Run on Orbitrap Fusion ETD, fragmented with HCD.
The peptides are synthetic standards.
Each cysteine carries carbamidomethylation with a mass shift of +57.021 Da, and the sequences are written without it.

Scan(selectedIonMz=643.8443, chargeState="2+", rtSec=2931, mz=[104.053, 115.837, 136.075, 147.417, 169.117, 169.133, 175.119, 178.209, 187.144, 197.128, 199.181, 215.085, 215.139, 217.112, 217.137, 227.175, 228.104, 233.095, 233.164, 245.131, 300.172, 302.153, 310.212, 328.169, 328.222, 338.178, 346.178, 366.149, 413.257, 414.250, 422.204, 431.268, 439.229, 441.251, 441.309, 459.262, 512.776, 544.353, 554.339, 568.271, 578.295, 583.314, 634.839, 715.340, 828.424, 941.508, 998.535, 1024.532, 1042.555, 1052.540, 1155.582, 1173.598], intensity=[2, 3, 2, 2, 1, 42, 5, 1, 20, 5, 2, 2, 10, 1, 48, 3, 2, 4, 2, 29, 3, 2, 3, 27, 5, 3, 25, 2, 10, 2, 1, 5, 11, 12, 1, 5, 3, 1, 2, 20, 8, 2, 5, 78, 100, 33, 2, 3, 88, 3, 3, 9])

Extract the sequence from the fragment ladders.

Precursor m/z 643.8443, charge 2+, neutral mass 1285.674 Da.

The y-ion series, read from the C-terminus, with a start of 19.018 (water plus a proton):
y1 175.119: +156.101 = R
y2 338.178: +163.059 = Y
y3 439.229: +101.051 = T
y4 568.271: +129.042 = E
y5 715.340: +147.069 = F
y6 828.424: +113.084 = L/I
y7 941.508: +113.084 = L/I
y8 1042.555: +101.047 = T
y9 1173.598: +131.043 = M
Going from the last y ion to the whole peptide (MH+): 113.08 = L/I

From a start of one proton (1.007), the b ions read from the N-terminal end:
b2 245.131: +244.124 = perhaps F + P, or L/I + M (order unknown)
b3 346.178: +101.047 = T
b4 459.262: +113.084 = L/I

The match is LMTILFETYR (calculated mass 1285.674 Da). The masses do not tell L from I, so that choice is not read from the ladders.

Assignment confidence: secure
Fragment annotation: 175.119 (y(1)) | 338.178 (y(2)) | 439.229 (y(3)) | 568.271 (y(4)) | 715.340 (y(5)) | 828.424 (y(6)) | 941.508 (y(7)) | 1042.555 (y(8)) | 1173.598 (y(9)) | 245.131 (b(2)) | 346.178 (b(3)) | 459.262 (b(4)) | 422.204 (y(3)-NH3) | 512.776 (y(8)-H2O²⁺) | 1155.582 (y(9)-H2O) | 578.295 (y(9)-H2O²⁺) | 328.169 (b(3)-H2O) | 441.251 (b(4)-H2O) | 554.339 (b(5)-H2O) | 217.137 (a(2)) | 431.268 (a(4)) | 634.839 (parent-H2O²⁺) | 187.144 (internal TI-CO) | 197.128 (internal TI-H2O) | 199.181 (internal IL-CO) | 215.085 (internal MT-H2O) | 215.139 (internal TI) | 227.175 (internal IL) | 233.095 (internal MT) | 310.212 (internal TIL-H2O) | 328.222 (internal TIL) | 104.053 (immonium M) | 136.075 (immonium Y)